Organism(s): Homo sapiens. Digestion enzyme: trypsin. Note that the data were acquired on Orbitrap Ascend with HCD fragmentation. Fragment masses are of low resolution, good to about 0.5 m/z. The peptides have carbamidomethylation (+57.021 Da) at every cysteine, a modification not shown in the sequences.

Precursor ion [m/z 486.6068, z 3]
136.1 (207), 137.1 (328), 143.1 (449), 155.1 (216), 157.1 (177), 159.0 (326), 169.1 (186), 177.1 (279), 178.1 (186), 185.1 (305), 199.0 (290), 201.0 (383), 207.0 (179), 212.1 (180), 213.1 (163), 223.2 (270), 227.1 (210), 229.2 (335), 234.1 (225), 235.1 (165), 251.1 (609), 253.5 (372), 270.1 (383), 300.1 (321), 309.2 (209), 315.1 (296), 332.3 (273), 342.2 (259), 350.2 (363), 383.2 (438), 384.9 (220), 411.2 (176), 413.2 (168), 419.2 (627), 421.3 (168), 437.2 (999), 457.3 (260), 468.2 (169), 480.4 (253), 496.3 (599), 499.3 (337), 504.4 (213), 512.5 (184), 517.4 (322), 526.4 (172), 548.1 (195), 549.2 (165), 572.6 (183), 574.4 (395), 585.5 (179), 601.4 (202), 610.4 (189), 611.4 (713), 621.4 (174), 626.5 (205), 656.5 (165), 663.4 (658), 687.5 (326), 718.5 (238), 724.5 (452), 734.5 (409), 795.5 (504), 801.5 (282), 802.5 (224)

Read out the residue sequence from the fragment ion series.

The 3+ precursor ion, m/z 486.6068, has neutral mass 1456.799 Da.

Reading the y ions from the C-terminus, with water plus a proton (19.018) as the start:
y? 155.1: +136.1 = an open gap
y? 270.1: +115.0 = D
y? 383.2: +113.1 = L/I
y? 496.3: +113.1 = L/I
y? 611.4: +115.1 = D
y? 724.5: +113.1 = L/I
y? 795.5: +71.0 = A
Going from the last y ion to the whole peptide (MH+): 662.3 = an open gap

From a start of one proton (1.007), the b ions read from the N-terminal end:
b2 251.1: +250.1 = maybe H + L/I, or S + Y; order not shown
b3 350.2: +99.1 = V
b4 437.2: +87.0 = S
b6 663.4: +226.2 = maybe E + P, or L/I + L/I; order not shown
b7 734.5: +71.1 = A

These singly charged ions give only part of the sequence: <250.1>VS<226.2>ALDLLD<136.1>. L stands for leucine or isoleucine, which have the same mass.

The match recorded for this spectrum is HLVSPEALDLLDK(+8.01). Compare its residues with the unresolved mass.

250.1 = HL (calculated 250.143)
226.2 = PE (calculated 226.095)
136.1 = K(+8.01) (calculated 136.109)
Its calculated mass is 1456.802 Da, and the precursor gives 1456.799.

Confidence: 99%
Peaks accounted for:
- 137.1: y1-H2O
- 155.1: y1
- 223.2: a2
- 251.1: b2
- 270.1: y2
- 332.3: b6^2+
- 350.2: b3
- 383.2: y3
- 437.2: b4
- 496.3: y4
- 611.4: y5
- 663.4: b6
- 724.5: y6
- 734.5: b7
- 795.5: y7